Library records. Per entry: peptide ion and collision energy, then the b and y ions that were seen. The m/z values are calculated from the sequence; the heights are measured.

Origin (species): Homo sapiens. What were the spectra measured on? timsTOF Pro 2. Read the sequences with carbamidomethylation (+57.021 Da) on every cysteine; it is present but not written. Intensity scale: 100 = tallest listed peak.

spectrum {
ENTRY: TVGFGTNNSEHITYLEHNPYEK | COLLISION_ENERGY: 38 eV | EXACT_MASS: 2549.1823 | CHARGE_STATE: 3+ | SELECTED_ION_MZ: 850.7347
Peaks
258.145 : 23 (b3+)
276.155 : 18 (y2+)
394.190 : 27 (y6++)
405.213 : 49 (b4+)
439.219 : 22 (y3+)
515.254 : 51 (y8++)
536.271 : 19 (y4+)
563.282 : 33 (b6+)
629.297 : 31 (b12++)
647.309 : 45 (y10++)
650.314 : 22 (y5+)
703.851 : 27 (y11++)
761.352 : 39 (b14++)
772.381 : 3 (y12++)
787.373 : 17 (y6+)
878.400 : 18 (b9+)
880.418 : 33 (y14++)
916.416 : 22 (y7+)
937.439 : 17 (y15++)
994.461 : 35 (y16++)
1007.443 : 25 (b10+)
1007.966 : 26 (b18++)
1029.500 : 18 (y8+)
1044.985 : 33 (y17++)
1073.495 : 97 (y18++)
1138.024 : 28 (b20++)
1147.030 : 12 (y19++)
1175.540 : 100 (y20++)
1192.563 : 12 (y9+)
1202.546 : 20 (b21++)
1293.611 : 6 (y10+)
1406.695 : 20 (y11+)
}

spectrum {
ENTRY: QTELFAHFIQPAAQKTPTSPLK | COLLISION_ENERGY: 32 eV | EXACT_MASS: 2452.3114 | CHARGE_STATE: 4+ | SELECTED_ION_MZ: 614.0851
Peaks
444.282 : 25 (y4+)
544.282 : 51 (b9++)
545.329 : 60 (y5+)
571.332 : 88 (y11++)
608.311 : 67 (b10++)
619.309 : 61 (b5+)
619.859 : 60 (y12++)
642.382 : 100 (y6+)
683.888 : 67 (y13++)
740.430 : 88 (y14++)
743.430 : 53 (y7+)
813.964 : 89 (y15++)
871.525 : 14 (y8+)
882.494 : 75 (y16++)
918.012 : 77 (y17++)
999.583 : 46 (y9+)
1049.042 : 48 (b19++)
1070.620 : 38 (y10+)
1087.557 : 31 (b9+)
1141.658 : 46 (y11+)
1238.710 : 32 (y12+)
}

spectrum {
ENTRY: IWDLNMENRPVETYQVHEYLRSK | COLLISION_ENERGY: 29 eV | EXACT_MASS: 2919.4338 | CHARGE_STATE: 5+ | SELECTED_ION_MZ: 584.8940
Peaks
300.171 : 6 (b2+)
415.198 : 67 (b3+)
466.751 : 68 (y7++)
516.285 : 65 (y8++)
528.282 : 39 (b4+)
580.315 : 47 (y9++)
642.325 : 33 (b5+)
661.846 : 40 (y10++)
666.393 : 36 (y5+)
684.840 : 31 (b11++)
712.370 : 99 (y11++)
776.891 : 65 (y12++)
795.436 : 100 (y6+)
799.885 : 36 (b13++)
874.952 : 93 (y14++)
932.495 : 39 (y7+)
1031.563 : 33 (y8+)
1322.685 : 30 (y10+)
}

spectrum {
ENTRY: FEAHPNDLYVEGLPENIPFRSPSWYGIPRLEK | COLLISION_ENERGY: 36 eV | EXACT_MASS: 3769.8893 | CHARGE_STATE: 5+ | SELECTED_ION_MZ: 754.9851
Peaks
277.118 : 50 (b2+)
462.714 : 80 (b8++)
485.214 : 51 (b4+)
488.285 : 22 (y8++)
544.246 : 30 (b9++)
593.780 : 77 (b10++)
624.840 : 50 (y10++)
642.393 : 40 (y5+)
658.301 : 54 (b11++)
673.367 : 53 (y11++)
755.477 : 13 (y6+)
794.933 : 59 (y13++)
811.337 : 51 (b7+)
812.499 : 30 (y7+)
868.468 : 57 (y14++)
916.994 : 80 (y15++)
924.421 : 60 (b8+)
973.536 : 55 (y16++)
975.562 : 34 (y8+)
1030.557 : 57 (y17++)
1087.484 : 100 (b9+)
1095.079 : 64 (y18++)
1143.605 : 48 (y19++)
1186.553 : 34 (b10+)
1228.658 : 48 (y21++)
1248.674 : 29 (y10+)
1372.617 : 30 (b12+)
1398.674 : 6 (b24++)
1424.245 : 5 (y24++)
1485.701 : 39 (b13+)
}

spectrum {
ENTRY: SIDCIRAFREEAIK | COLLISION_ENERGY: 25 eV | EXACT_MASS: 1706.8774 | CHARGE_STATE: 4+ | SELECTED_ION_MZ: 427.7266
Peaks
260.197 : 34 (y2+)
331.234 : 56 (y3+)
482.267 : 57 (y8++)
589.265 : 100 (b5+)
589.319 : 40 (y5+)
616.859 : 50 (y10++)
624.811 : 11 (b10++)
689.333 : 57 (b11++)
696.874 : 40 (y11++)
724.851 : 66 (b12++)
754.388 : 42 (y12++)
}